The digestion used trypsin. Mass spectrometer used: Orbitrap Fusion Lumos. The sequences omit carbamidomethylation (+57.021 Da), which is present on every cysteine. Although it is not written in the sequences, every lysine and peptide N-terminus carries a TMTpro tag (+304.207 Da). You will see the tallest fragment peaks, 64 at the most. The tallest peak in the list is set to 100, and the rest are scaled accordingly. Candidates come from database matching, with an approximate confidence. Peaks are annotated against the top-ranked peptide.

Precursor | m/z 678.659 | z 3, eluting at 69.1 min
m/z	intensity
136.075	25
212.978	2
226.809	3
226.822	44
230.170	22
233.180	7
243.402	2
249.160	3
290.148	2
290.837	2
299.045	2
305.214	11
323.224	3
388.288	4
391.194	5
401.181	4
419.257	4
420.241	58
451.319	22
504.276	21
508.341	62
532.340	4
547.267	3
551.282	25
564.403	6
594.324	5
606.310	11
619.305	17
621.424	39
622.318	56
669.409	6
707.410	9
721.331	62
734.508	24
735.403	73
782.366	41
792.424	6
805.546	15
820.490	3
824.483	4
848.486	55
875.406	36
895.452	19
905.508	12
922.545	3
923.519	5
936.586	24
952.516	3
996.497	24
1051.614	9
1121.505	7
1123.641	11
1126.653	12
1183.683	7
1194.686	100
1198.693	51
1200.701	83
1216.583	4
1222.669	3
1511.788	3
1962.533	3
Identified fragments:
* 391.194 = y3 +SER
* 504.276 = y4 +L
* 619.305 = y5 +D
* 782.366 = y6 +Y
* 895.452 = y7 +L
* 996.497 = y8 +T
* 1216.583 = y10 +GY
* 420.241 = b1 +D
* 606.310 = b3 +GE
* 721.331 = b4 +D
* 875.406 = b6 +PG
* 1121.505 = b8-H2O
* 136.075 = imm Y
* 305.214 = intact tag
First choice: DGEDPGYTLYDLSER 99%
Intensity explained: 29%
Bond coverage: 11 of 14
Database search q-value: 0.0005
Another precursor seems to contribute: DMALLGK/2 at m/z 678.41, with y1 451.319, y2 508.341, b2 551.282, y3 621.424, b3 622.318, y4 734.508, b4 735.403, y5 805.546, b5 848.486, b6 905.508, y6 936.586